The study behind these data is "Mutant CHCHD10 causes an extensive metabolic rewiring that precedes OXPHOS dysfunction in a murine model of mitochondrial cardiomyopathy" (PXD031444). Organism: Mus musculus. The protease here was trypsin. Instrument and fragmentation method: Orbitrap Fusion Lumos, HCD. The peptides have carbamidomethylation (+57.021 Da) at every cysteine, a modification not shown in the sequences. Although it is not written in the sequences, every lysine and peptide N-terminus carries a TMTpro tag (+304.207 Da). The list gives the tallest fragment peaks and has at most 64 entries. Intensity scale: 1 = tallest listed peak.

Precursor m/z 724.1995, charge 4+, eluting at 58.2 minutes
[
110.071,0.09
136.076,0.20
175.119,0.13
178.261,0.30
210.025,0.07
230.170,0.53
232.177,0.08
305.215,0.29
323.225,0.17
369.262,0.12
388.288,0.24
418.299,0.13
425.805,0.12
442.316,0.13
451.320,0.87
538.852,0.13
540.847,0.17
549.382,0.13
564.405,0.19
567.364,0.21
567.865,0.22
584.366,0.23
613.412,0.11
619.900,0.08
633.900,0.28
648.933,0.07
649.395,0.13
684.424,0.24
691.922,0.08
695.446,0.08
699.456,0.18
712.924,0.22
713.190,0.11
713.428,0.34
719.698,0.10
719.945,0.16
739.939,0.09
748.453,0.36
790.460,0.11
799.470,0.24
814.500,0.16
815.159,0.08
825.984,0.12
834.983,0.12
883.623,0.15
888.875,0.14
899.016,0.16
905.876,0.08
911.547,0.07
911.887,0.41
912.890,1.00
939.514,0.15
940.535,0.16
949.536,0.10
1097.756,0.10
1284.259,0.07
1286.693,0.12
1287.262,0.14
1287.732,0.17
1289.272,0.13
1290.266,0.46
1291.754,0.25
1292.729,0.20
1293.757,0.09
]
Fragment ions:
- y1, 451.320
- y2, 883.623
- y2 2+, 442.316
- y4, 1097.756
- y4 2+, 549.382
- y5 2+, 613.412
- y6 2+, 648.933
- y7 2+, 699.456
- y9 2+, 814.500
- b1 2+, 369.262
- b2 2+, 425.805
- b4 2+, 540.847
- b5 2+, 584.366
- b6 2+, 633.900
- b7 2+, 684.424
- b9 2+, 799.470
- b10 2+, 834.983
- b11 2+, 899.016
- b12 2+, 949.536
- b14 3+, 815.159
- b8-H2O 2+, 739.939
- b9-H2O 2+, 790.460
- b10-H2O 2+, 825.984
- b12-H2O 2+, 940.535
- parent-H2O 4+, 719.698
- parent-NH3 4+, 719.945
- intact tag, 305.215
Potential peptides:
1. KITESVTETAQTIKK	0.99
PTMs: only the fixed ones; Elemental formula: C104[13C]28H229N23[15N]8O38; Calculated monoisotopic mass: 2892.7642 Da; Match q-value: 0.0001; Protein match: Synapse-associated protein 1 (Syap1, Q9D5V6); Organism: Mus musculus; Order not fixed by the main ion series: T3-E4